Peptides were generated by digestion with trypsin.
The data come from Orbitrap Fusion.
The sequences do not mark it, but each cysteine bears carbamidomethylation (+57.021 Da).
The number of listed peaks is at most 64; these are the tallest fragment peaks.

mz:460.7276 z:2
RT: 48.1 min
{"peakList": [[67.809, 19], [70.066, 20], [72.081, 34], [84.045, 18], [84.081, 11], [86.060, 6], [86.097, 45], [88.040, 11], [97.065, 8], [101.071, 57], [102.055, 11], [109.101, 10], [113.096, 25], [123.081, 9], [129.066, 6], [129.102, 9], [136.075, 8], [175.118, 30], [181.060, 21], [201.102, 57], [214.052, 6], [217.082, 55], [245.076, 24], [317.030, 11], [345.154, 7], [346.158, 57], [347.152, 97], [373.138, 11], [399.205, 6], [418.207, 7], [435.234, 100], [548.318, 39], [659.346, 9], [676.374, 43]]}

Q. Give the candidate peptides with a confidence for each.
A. DEQLPYR [0.95]

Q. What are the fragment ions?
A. 70.066 P immonium, 84.045 E-H2O immonium, 86.097 L/I immonium, 88.040 a1, 101.071 Q immonium, 102.055 E immonium, 136.075 Y immonium, 175.118 y1, 217.082 a2, 245.076 b2, 373.138 b3, 418.207 y3-NH3, 435.234 y3, 548.318 y4, 659.346 y5-NH3, 676.374 y5

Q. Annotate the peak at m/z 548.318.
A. The ion y4 gives the peak at m/z 548.318; it corresponds to the last 4 residues (LPYR), charge 1+.